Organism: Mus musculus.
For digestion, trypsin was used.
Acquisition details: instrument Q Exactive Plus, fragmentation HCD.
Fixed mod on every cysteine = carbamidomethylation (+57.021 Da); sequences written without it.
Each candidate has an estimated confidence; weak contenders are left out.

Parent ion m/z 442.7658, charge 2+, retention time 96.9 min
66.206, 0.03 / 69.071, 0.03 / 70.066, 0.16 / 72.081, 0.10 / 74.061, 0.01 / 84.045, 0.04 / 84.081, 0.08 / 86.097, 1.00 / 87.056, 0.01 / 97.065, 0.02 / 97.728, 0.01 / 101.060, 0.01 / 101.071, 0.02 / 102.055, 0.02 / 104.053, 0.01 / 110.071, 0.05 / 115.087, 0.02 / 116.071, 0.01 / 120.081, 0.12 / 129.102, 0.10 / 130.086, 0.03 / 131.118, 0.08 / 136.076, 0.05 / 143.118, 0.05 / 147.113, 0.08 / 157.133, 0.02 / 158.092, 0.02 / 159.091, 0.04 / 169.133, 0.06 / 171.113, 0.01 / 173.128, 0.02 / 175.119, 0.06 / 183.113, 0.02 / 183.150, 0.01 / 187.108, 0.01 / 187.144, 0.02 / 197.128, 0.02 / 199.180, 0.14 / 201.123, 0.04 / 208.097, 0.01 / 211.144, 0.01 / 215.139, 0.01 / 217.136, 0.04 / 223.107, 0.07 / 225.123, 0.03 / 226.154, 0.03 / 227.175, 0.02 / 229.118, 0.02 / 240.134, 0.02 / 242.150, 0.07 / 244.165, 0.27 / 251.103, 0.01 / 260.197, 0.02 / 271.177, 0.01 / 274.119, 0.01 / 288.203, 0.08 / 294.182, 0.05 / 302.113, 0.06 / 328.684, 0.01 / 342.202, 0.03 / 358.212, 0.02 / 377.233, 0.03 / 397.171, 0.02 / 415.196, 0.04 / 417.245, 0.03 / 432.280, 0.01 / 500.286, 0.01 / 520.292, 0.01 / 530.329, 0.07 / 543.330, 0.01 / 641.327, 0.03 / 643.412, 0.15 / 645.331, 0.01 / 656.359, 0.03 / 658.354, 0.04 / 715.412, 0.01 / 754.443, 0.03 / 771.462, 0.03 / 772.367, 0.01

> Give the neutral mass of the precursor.
Applying (m/z − 1.00728) × 2 yields 883.517 Da.

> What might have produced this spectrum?
IIDWIPK 0.85

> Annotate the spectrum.
147.113 = y1, 244.165 = y2, 543.330 = y4, 658.354 = y5, 227.175 = b2, 342.202 = b3, 129.102 = y1-H2O, 130.086 = y1-NH3, 226.154 = y2-H2O, 641.327 = y5-NH3, 199.180 = a2, 183.150 = int(IP-CO), 201.123 = int(ID-CO), 211.144 = int(IP), 229.118 = int(ID), 274.119 = int(DW-CO), 302.113 = int(DW), 415.196 = int(IDW), 70.066 = imm. P, 84.081 = imm. K-NH3, 86.097 = imm. L/I, 159.091 = imm. W

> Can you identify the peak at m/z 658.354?
m/z: 658.354 | Ion: y5 | Description: the last 5 residues (DWIPK), charge 1+

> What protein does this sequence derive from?
Neuron navigator 3 (Nav3, Q80TN7), residues 2187 to 2193 (shared; other genes: 1).